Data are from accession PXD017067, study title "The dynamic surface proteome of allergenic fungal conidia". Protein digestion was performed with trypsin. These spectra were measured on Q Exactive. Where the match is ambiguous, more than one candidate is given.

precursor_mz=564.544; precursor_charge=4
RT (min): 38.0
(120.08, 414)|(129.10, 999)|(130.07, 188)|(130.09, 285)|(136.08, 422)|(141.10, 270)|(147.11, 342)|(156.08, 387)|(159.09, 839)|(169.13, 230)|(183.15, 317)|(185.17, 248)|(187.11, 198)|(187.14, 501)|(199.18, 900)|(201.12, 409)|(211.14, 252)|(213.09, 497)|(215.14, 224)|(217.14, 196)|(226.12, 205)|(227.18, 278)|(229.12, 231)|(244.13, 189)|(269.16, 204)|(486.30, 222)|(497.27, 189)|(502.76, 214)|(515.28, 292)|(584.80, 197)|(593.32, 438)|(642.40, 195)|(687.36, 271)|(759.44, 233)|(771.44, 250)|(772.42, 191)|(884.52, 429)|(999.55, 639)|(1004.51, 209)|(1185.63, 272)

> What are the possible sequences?
LDKGTPDETLWDLERPLEK
Probability: 99%

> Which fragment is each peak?
ion	m/z
y1	147.11
y4	486.30
y5	642.40
y6	771.44
y7	884.52
y8	999.55
y9	1185.63
y9 2+	593.32
b2	229.12
b5	515.28
y1-H2O	129.10
y1-NH3	130.09
y9-NH3 2+	584.80
b5-H2O	497.27
a2	201.12
imm. W	159.09

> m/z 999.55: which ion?
Peak m/z 999.55 -> y8: the last 8 residues (DLERPLEK), charge 1+.

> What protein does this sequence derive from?
threonine--tRNA ligase (AA0117_g922, A0A177DXJ8, Alternaria alternata), residues 127 to 145.

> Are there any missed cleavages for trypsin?
No cut occurred after K3, so the count is 1.

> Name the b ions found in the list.
b2 and b5.